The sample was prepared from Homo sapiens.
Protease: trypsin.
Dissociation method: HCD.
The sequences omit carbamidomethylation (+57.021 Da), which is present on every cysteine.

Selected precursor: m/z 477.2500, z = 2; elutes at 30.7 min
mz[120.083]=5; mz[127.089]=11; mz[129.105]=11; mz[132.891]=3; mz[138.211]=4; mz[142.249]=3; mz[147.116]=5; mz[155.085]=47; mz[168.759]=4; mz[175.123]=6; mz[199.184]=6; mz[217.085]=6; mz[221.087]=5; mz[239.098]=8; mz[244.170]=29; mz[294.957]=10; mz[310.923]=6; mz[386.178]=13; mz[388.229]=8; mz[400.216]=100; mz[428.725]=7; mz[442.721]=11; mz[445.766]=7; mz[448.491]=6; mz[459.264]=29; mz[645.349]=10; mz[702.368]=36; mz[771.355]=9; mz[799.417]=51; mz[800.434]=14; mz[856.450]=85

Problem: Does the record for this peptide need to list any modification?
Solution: None to report.

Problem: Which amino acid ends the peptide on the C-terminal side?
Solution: K (lysine).

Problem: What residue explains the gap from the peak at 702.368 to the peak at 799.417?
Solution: Between the peaks lies a gap of 97.049, matching proline (P), for which the residue mass is 97.053.

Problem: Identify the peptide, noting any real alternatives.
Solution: PGPGWAGSPK
P(correct): 99%

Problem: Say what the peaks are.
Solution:
- 127.089: a2
- 129.105: y1-H2O
- 147.116: y1
- 155.085: b2
- 244.170: y2
- 388.229: y4
- 400.216: y8(2+)
- 428.725: y9(2+)
- 459.264: y5
- 645.349: y6
- 702.368: y7
- 799.417: y8
- 856.450: y9